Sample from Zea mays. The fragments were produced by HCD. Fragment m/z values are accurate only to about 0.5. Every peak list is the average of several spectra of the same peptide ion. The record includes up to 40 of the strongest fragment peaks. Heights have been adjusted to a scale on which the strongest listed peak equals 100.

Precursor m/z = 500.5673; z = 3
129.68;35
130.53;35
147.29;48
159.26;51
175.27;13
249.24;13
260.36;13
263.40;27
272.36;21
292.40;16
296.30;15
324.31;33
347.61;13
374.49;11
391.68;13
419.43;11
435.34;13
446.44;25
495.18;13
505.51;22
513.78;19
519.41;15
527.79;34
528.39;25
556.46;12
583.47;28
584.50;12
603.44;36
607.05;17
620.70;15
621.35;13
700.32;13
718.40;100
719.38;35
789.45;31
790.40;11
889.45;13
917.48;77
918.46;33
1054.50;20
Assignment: TDRDDDAQHWIK
Reliability: confident
Modified residues: none
Explained intensity: 61%
Fragment ions: 718.40 b(6), 917.48 b(8), 159.26 imm W, 147.29 y(1), 603.44 b(5), 719.38 b(6) iso1, 527.79 b(9) 2+, 918.46 b(8) iso1, 789.45 b(7), 583.47 y(4), 446.44 y(3), 1054.50 b(9), 292.40 y(4) 2+, 620.70 b(10) 2+, 260.36 y(2), 391.68 y(6) 2+, 700.32 y(11) 2+ or b(6)-H2O, 584.50 y(4) iso1, 790.40 b(7) iso1